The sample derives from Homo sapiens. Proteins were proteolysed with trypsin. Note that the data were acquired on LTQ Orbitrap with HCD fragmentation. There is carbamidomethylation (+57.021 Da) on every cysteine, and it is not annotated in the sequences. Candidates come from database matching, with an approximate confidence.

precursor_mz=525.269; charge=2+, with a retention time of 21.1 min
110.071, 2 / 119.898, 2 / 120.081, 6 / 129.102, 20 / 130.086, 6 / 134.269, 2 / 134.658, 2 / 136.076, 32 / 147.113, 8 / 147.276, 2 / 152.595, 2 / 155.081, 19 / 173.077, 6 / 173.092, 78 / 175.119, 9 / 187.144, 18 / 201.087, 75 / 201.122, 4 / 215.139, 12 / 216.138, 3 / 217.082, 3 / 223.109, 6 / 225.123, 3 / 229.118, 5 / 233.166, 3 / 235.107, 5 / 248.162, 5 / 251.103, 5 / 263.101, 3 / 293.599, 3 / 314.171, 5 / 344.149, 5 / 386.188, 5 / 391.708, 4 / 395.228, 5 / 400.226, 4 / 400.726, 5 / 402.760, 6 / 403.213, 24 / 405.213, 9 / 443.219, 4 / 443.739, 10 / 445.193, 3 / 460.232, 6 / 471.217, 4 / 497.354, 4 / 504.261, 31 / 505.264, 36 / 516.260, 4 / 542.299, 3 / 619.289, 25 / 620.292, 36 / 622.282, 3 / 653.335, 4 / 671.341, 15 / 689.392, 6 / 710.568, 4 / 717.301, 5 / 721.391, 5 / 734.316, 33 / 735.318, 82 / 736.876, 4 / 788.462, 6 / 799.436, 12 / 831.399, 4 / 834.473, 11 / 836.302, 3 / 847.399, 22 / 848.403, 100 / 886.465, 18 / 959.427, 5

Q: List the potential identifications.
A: YSKEFFTK (confidence 0.99)

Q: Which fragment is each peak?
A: 120.081 [F immonium], 129.102 [y(1)-H2O], 130.086 [y(1)-NH3], 136.076 [Y immonium], 147.113 [y(1)], 223.109 [a(2)], 248.162 [y(2)], 251.103 [b(2)], 391.708 [y(6)-NH3(2+)], 395.228 [y(3)], 400.226 [y(6)(2+)], 443.219 [b(7)-H2O(2+)], 443.739 [y(7)(2+)], 516.260 [parent-H2O(2+)], 542.299 [y(4)], 653.335 [y(5)-H2O], 671.341 [y(5)], 799.436 [y(6)], 886.465 [y(7)]

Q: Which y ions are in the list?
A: y1, y2, y3, y4, y5, y6 and y7.